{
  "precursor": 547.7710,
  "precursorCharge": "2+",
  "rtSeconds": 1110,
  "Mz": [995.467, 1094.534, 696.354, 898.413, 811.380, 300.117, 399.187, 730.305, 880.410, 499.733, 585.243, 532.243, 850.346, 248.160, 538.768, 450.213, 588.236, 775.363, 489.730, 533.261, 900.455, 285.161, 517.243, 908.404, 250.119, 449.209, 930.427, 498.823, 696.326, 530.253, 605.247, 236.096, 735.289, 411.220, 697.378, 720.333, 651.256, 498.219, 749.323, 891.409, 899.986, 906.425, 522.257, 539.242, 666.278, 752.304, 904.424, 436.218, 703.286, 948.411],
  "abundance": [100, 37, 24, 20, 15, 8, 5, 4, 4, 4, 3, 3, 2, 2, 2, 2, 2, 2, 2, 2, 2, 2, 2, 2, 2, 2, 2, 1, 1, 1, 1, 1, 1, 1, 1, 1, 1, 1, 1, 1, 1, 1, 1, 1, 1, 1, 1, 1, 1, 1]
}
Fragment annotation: y2 (248.16); PSD internal (300.12); b4 (399.19); y3 (411.22); PSDPT internal (498.22); p-H2O(2+) (538.77); y6 (696.35); y7 (811.38); y8-H2O (880.41); y8 (898.41); b9-H2O (930.43); y9 (995.47); p (1094.53)
Assignment: VPSDPTSYTK, confident
Formula: C48H75N11O18
Calculated mass: 1093.5292 Da
Precursor mass error: -1.6 ppm
Share of listed intensity explained: 79%
Bonds covered: 6 of 9
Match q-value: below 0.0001
Protein: TonB-linked outer membrane protein, SusC/RagA family (SAMN05444388_103166, A0A1M5KPX7)
Protein positions: 286-295
Observed mass: 1093.527 Da
Residues whose order the peaks leave open: P5-S7, T9-K10

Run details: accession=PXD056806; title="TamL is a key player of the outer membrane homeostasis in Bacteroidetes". Species: Flavobacterium johnsoniae. The sample: medium: CYE medium. Enzyme used for proteolysis: trypsin. Mass spectrometer used: timsTOF Pro.